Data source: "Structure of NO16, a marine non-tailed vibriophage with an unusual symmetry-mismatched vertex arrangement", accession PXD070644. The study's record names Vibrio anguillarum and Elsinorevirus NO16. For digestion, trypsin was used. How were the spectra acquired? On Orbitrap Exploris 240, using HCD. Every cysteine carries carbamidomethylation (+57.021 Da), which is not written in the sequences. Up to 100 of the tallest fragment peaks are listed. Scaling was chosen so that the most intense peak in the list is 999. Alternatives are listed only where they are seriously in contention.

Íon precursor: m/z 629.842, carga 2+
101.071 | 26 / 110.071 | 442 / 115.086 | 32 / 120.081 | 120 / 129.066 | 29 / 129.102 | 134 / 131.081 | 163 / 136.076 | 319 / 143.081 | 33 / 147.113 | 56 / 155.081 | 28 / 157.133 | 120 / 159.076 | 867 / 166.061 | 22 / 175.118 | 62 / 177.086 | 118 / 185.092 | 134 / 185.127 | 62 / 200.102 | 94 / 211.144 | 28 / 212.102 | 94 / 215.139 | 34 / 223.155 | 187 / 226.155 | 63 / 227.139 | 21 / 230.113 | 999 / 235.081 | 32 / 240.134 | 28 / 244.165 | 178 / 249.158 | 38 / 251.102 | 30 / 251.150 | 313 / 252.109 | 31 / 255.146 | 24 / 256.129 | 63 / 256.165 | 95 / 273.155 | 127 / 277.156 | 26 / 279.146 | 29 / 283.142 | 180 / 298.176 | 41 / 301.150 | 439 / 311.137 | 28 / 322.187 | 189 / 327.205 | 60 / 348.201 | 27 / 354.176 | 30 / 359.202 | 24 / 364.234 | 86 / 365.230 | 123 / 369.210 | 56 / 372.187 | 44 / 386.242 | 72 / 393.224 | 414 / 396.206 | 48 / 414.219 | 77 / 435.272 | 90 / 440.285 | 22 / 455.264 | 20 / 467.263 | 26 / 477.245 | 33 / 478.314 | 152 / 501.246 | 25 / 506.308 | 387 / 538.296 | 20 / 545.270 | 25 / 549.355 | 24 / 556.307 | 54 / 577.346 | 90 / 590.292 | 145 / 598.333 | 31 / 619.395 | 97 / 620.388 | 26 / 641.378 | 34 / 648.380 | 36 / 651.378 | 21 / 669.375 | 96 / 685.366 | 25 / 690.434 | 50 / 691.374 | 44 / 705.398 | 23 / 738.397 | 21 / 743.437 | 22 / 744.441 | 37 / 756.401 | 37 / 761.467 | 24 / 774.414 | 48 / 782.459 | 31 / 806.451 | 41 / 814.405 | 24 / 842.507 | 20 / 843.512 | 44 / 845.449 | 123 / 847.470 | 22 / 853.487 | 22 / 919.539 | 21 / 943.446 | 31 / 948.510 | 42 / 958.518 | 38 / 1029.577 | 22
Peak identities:
ion	m/z
y2	177.086
y5	590.292
y7	774.414
y8	845.449
y10	1029.577
b2	159.076
b3	230.113
b4	301.150
b7	556.307
b9	806.451
b10	919.539
y6-H2O	685.366
y7-H2O	756.401
y8-H2O^2	414.219
b3-H2O	212.102
b4-H2O	283.142
b6-H2O	467.263
b7-H2O	538.296
b8-H2O	651.378
a2	131.081
a4	273.155
internal-GA-CO	101.071
internal-AA-CO	115.086
internal-GA	129.066
internal-AA	143.081
internal-AI-CO	157.133
internal-AI	185.127
internal-GAA	200.102
internal-IH-CO	223.155
internal-IY-CO	249.158
internal-YS	251.102
internal-IH	251.150
internal-AAI	256.165
internal-IY	277.156
internal-AIH	322.187
internal-IHI	364.234
internal-AAIH	393.224
internal-AIHI	435.272
internal-HIYS	501.246
imm. H	110.071
imm. Y	136.076
Candidate sequences: {"TGAAIAAIHIYSA": 0.99}
PTMs: none | Monoisotopic mass: 1257.6717 Da | Share of listed intensity explained: 66% | Cleavages seen: 10 of 12